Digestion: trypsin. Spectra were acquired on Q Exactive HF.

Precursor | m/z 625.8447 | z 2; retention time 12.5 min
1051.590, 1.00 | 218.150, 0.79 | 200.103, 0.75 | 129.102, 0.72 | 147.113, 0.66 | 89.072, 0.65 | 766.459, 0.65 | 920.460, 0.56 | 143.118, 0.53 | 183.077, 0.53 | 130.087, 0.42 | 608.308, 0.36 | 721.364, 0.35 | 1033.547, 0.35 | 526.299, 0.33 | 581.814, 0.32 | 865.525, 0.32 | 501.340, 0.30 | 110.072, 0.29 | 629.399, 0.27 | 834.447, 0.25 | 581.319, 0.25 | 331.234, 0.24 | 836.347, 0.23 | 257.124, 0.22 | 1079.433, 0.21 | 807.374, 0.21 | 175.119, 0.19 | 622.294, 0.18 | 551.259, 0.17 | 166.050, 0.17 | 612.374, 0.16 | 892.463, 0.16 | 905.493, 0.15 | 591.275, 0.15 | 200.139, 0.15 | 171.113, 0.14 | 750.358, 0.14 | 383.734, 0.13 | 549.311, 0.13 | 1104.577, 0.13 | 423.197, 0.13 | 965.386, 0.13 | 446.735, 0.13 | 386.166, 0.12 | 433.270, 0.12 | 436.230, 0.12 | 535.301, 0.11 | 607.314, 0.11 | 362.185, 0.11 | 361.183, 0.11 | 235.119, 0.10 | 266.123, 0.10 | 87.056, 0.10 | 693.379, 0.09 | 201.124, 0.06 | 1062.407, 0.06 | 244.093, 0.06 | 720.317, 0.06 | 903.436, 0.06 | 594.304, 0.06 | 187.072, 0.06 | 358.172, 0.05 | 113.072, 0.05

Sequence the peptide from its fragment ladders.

Given a precursor m/z of 625.8447 and a charge of 2+, the neutral mass equals 1249.675 Da.

The y series goes from the C-terminus, and its starting value is water plus a proton (19.018):
y1 147.113: +128.095 = K
y2 218.150: +71.037 = A
y3 331.234: +113.084 = L/I
y5 501.340: +170.106 = possibly A + V, or G + L/I
y6 629.399: +128.059 = Q
y7 766.459: +137.060 = H
y8 865.525: +99.066 = V
y 1051.590: +186.065 = possibly W, or A + D, or E + G
Interval from the last y ion to the full peptide (MH+): 199.09 = possibly A + Q

The b series is read from the N-terminus and starts from a proton (1.007):
b2 200.103: +199.096 = possibly A + Q
b3 257.124: +57.021 = G
b4 386.166: +129.042 = E
b6 622.294: +236.128 = possibly H + V
b7 750.358: +128.064 = Q
b8 807.374: +57.016 = G
b9 920.460: +113.086 = L/I
b10 1033.547: +113.087 = L/I
b11 1104.577: +71.030 = A
Between the last b ion and the whole peptide (MH+ - H2O): 128.09 = K

Sequence with mass gaps: [199.096]GEVHQGLLAK. L = Leu or Ile.

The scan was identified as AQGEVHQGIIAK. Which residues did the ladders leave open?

199.096 = AQ (calculated 199.096)
Peptide mass: 1249.678 Da (calculated).

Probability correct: 99%
Peak assignments:
m/z 110.072: imm. H
m/z 129.102: y1-H2O
m/z 130.087: y1-NH3
m/z 143.118: internal-GI-CO
m/z 147.113: y1
m/z 171.113: internal-GI
m/z 183.077: b2-NH3
m/z 187.072: internal-GE
m/z 200.103: b2
m/z 200.139: y2-H2O
m/z 201.124: y2-NH3
m/z 218.150: y2
m/z 257.124: b3
m/z 266.123: internal-HQ
m/z 331.234: y3
m/z 358.172: a4
m/z 383.734: y7(2+)
m/z 386.166: b4
m/z 423.197: internal-GEVH
m/z 433.270: y8(2+)
m/z 436.230: internal-HQGI
m/z 501.340: y5
m/z 526.299: y10(2+)
m/z 581.319: y11-H2O(2+)
m/z 581.814: y11-NH3(2+)
m/z 594.304: a6
m/z 612.374: y6-NH3
m/z 622.294: b6
m/z 629.399: y6
m/z 750.358: b7
m/z 766.459: y7
m/z 807.374: b8
m/z 865.525: y8
m/z 892.463: a9
m/z 903.436: b9-NH3
m/z 920.460: b9
m/z 1033.547: b10
m/z 1051.590: y10
m/z 1104.577: b11